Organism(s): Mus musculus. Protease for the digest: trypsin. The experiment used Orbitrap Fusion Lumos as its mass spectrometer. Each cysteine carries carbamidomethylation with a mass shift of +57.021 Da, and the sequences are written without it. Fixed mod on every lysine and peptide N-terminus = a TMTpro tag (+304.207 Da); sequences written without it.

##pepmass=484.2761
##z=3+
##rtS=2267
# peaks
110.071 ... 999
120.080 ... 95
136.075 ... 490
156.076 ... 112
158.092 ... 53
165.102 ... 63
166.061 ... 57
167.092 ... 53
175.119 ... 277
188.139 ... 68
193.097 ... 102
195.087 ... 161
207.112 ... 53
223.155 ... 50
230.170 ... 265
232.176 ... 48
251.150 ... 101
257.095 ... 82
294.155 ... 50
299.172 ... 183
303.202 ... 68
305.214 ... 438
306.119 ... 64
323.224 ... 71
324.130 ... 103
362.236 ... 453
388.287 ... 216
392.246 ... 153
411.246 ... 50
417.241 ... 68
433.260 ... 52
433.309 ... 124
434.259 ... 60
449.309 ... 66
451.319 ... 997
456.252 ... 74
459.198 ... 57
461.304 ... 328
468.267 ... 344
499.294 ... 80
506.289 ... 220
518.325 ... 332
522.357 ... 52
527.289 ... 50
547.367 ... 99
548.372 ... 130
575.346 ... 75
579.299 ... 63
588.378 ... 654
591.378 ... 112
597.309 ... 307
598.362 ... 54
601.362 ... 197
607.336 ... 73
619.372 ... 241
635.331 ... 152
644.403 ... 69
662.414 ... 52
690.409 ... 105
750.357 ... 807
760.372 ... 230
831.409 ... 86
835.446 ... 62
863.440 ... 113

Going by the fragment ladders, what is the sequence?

Precursor at m/z 484.2761 and 3+, hence neutral mass 1449.806 Da.

b series | from N-terminus | start H+ (1.007):
b1 392.246: +391.239 = S with the terminal +304.21
b2 506.289: +114.043 = N
b3 635.331: +129.042 = E
b4 750.357: +115.026 = D
b5 863.440: +113.083 = L/I
Spacing between the final b ion and MH+ minus water: 569.36 = tentatively H + K(+304.21), order unknown

What the steps support is SNEDL[569.36 Da]; they leave the rest open. L stands for leucine or isoleucine, which have the same mass.

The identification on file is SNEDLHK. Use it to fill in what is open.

569.36 Da is HK(+304.21), whose residues add up to 569.361.
Whole peptide: calculated 1449.807 Da, measured 1449.806.

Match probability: 99%
Marked peaks:
* 451.319 = y1
* 588.378 = y2
* 392.246 = b1
* 506.289 = b2
* 635.331 = b3
* 750.357 = b4
* 863.440 = b5
* 433.309 = y1-H2O
* 607.336 = a3
* 835.446 = a5
* 110.071 = H immonium
* 305.214 = whole tag